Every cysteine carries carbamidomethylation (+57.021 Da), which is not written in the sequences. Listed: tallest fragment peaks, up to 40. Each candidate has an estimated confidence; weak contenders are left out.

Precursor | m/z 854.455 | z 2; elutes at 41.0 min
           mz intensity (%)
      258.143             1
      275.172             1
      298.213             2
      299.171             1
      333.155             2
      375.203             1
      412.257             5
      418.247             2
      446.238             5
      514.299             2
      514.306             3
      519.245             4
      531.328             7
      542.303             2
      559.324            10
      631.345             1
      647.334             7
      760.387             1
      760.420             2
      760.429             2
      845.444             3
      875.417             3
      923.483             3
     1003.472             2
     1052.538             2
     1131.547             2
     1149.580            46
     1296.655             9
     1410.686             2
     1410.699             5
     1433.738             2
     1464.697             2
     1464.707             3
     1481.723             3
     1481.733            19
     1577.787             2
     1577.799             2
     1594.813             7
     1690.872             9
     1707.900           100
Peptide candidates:
* ILANFPEYLKEDQK | 0.99
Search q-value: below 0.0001
Source protein: Isocitrate dehydrogenase [NADP] (D1632_09180, A0A3M7LB53)
Protein positions: 49-62
Organism: Chryseobacterium nematophagum
Neutral mass: 1706.895 Da
Fragment assignments: 275.172 y2 +QK, 519.245 y4 +ED, 647.334 y5 +K, 760.420 y6 +L, 923.483 y7 +Y, 1052.538 y8 +E, 1149.580 y9 +P, 1296.655 y10 +F, 1410.686 y11 +N, 1481.723 y12 +A, 1594.813 y13 +L, 298.213 b3 +ILA, 412.257 b4 +N, 559.324 b5 +F, 1433.738 b12, 258.143 y2-NH3, 1464.697 y12-NH3, 1577.787 y13-NH3, 542.303 b5-NH3, 531.328 a5, 845.444 precursor-H2O^2, 1707.900 precursor, 299.171 int(LAN), 333.155 int(ANF), 446.238 int(LANF), 631.345 int(PEYLK), 760.387 int(PEYLKE)

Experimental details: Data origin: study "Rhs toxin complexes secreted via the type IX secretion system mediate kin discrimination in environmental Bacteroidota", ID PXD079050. Biological source: Chryseobacterium nematophagum. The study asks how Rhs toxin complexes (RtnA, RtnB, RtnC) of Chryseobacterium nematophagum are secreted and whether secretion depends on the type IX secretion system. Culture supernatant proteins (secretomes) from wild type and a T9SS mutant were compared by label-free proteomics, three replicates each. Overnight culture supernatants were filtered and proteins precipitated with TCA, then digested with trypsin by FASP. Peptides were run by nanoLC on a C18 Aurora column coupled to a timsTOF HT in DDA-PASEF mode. Conditions of this sample: material: culture supernatant (secreted proteins); time: overnight culture; extract: TCA precipitation. For digestion, trypsin was used. The data come from timsTOF HT.